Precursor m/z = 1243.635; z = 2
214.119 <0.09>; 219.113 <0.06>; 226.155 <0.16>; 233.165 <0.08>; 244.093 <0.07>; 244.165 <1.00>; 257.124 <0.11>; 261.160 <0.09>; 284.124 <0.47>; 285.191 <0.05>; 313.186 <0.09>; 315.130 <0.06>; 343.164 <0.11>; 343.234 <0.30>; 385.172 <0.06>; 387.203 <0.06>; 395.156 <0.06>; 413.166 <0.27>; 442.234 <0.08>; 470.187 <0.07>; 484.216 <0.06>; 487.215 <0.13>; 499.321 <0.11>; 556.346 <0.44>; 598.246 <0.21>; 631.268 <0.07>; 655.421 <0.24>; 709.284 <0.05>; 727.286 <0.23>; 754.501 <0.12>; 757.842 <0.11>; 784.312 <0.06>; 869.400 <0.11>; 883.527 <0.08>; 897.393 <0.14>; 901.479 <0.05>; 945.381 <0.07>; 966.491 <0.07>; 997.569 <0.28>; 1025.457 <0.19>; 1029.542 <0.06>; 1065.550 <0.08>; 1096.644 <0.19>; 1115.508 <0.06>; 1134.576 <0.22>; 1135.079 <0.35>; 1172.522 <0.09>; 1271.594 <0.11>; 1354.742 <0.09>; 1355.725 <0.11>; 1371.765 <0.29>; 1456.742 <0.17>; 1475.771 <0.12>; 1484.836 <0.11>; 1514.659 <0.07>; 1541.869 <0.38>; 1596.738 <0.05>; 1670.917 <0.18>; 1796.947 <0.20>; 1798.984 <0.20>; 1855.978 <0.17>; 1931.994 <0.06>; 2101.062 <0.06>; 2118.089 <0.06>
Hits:
1) FAPADEGQEGLQFVNEVVGGVVPK - high
Modified residues: none
Monoisotopic mass: 2485.2489 Da
Cleavages seen: 16 of 23
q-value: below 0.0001
Neutral mass: 2485.255 Da
Fragment assignments: 244.165 is y2, 343.234 is y3, 499.321 is y5, 556.346 is y6, 655.421 is y7, 883.527 is y9, 997.569 is y10, 1096.644 is y11, 1371.765 is y13, 1484.836 is y14, 1541.869 is y15, 1670.917 is y16, 1798.984 is y17, 1855.978 is y18, 1134.576 is y22²⁺, 219.113 is b2, 387.203 is b4, 631.268 is b6, 945.381 is b9, 1115.508 is b11, 226.155 is y2-H2O, 1354.742 is y13-NH3, 484.216 is b5-H2O, 214.119 is int VN, 244.093 is int NE, 284.124 is int PAD, 313.186 is int VVGG, 315.130 is int EGQ, 343.164 is int VNE, 413.166 is int PADE, 470.187 is int PADEG, 598.246 is int PADEGQ, 1135.079 is y22²⁺ iso1

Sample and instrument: Proteolytic enzyme: trypsin. Instrument | Q Exactive.